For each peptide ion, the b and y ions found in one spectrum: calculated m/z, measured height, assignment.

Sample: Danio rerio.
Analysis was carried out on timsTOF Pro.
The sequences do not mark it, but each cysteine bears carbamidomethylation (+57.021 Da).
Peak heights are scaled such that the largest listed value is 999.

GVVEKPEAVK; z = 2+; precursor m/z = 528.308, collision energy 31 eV
246.181 559 y2
256.166 820 b3
317.218 285 y3
385.208 999 b4
446.261 107 y4
543.314 892 y5
610.356 452 b6
671.409 571 y6
739.398 119 b7
800.451 155 y7
810.436 238 b8
899.520 226 y8
909.504 690 b9

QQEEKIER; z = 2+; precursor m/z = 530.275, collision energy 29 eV
304.162 439 y2
386.167 620 b3
417.246 833 y3
545.341 575 y4
674.383 590 y5
803.426 999 y6
885.431 469 b7
931.484 696 y7

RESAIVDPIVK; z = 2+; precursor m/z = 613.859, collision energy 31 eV
246.181 151 y2
286.151 73 b2
373.183 108 b3
444.220 156 b4
456.318 471 y4
557.304 175 b5
571.345 105 y5
656.373 135 b6
670.413 27 y6
771.400 999 b7
868.452 54 b8
941.567 108 y9
981.536 105 b9
1080.605 62 b10

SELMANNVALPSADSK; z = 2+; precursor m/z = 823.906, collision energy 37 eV
217.082 179 b2
330.166 507 b3
349.172 48 y3
420.209 149 y4
461.206 164 b4
507.241 101 y5
532.244 138 b5
604.294 999 y6
646.286 101 b6
717.378 224 y7
760.329 56 b7
788.415 336 y8
859.398 283 b8
887.483 97 y9
930.435 171 b9
1001.526 220 y10
1043.519 153 b10
1115.569 116 y11
1186.606 93 y12
1317.647 71 y13

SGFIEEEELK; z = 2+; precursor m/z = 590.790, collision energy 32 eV
260.197 549 y2
292.129 680 b3
389.239 714 y3
405.213 263 b4
518.282 560 y4
534.256 362 b5
647.325 999 y5
776.367 845 y6
792.341 110 b7
889.451 230 y7
1034.468 296 b9
1036.520 384 y8

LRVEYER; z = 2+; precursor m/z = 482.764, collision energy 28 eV
270.192 230 b2
304.162 94 y2
369.261 94 b3
467.225 640 y3
498.303 282 b4
596.267 393 y4
661.367 307 b5
695.336 999 y5
790.409 205 b6

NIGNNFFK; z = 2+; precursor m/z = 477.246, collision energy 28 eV
228.134 477 b2
285.156 656 b3
294.181 358 y2
399.199 388 b4
441.250 879 y3
513.242 358 b5
555.293 939 y4
660.310 537 b6
669.336 999 y5
726.357 611 y6
839.441 581 y7